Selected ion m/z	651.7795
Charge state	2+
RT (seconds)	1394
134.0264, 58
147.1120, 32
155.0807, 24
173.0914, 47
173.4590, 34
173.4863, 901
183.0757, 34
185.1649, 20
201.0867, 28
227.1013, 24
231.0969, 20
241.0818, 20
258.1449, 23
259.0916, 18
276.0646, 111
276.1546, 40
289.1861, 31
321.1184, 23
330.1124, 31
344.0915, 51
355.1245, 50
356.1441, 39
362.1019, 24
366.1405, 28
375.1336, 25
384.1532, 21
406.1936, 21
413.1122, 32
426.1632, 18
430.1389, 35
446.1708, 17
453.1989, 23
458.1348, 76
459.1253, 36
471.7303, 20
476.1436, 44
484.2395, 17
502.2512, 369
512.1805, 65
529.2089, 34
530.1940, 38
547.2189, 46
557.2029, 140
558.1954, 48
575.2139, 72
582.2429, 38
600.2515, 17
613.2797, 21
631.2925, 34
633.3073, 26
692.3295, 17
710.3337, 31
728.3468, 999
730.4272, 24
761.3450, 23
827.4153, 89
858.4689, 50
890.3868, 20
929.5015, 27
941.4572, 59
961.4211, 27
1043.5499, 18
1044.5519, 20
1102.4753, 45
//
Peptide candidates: {"EAC[+58.0055]NVPEPEEK": 0.99}
Modifications: carboxymethylation on C3; Elemental formula: C53H83N13O23S; Calculated monoisotopic mass: 1301.5445 Da; Precursor mass error: -0.1 ppm; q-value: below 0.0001; Measured neutral mass: 1301.544 Da
Ion assignments:
mz,ion
147.11,y1
276.15,y2
502.25,y4
631.29,y5
728.35,y6
827.42,y7
941.46,y8
1102.48,y9
201.09,b2
362.10,b3
476.14,b4
575.21,b5
258.14,y2-H2O
484.24,y4-H2O
613.28,y5-H2O
710.33,y6-H2O
183.08,b2-H2O
344.09,b3-H2O
458.13,b4-H2O
557.20,b5-H2O
173.09,a2
547.22,a5
227.10,PE internal
231.10,EE-CO internal
241.08,EE-H2O internal
259.09,EE internal
276.06,C[+58.0055]N internal
356.14,EPE internal
375.13,C[+58.0055]NV internal
446.17,AC[+58.0055]NV internal
453.20,PEPE internal
582.24,PEPEE internal

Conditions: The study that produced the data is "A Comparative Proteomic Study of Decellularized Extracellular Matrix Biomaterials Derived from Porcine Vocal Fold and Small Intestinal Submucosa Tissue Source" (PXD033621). Organism: Sus scrofa. Sample details: material: vocal fold; treatment: decellularized. The proteins were cleaved with trypsin. Instrument | Orbitrap Fusion.